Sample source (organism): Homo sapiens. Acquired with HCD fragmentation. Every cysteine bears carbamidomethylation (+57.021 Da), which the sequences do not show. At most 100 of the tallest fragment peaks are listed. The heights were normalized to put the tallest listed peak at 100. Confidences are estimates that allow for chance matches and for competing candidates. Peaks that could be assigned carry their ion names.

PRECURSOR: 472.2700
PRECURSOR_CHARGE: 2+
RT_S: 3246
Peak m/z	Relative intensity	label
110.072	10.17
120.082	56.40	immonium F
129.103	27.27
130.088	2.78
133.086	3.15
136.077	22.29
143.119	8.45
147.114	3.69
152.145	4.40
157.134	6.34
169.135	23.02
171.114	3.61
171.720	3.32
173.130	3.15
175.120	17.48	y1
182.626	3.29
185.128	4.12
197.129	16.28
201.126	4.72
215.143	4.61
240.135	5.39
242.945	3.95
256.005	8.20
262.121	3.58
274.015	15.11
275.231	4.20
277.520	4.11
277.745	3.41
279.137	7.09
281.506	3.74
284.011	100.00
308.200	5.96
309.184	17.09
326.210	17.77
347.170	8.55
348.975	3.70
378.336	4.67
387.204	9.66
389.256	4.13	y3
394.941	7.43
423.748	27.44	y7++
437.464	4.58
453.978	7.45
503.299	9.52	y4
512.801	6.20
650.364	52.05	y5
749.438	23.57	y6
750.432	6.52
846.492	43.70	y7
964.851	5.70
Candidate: PPVFNTLR
How sure: 90%
Lower-ranked matches: none in contention
Chemical formula: C44H70N12O11; Monoisotopic mass: 942.5287 Da; Precursor error: -3.4 ppm; Intensity explained: 36%; Bond coverage: 6 of 7; From protein: N-alpha-acetyltransferase 15, NatA auxiliary subunit (NAA15, Q9BXJ9); Organism: Homo sapiens; Precursor neutral mass: 942.525 Da; Residues the ladder does not order: T6-L7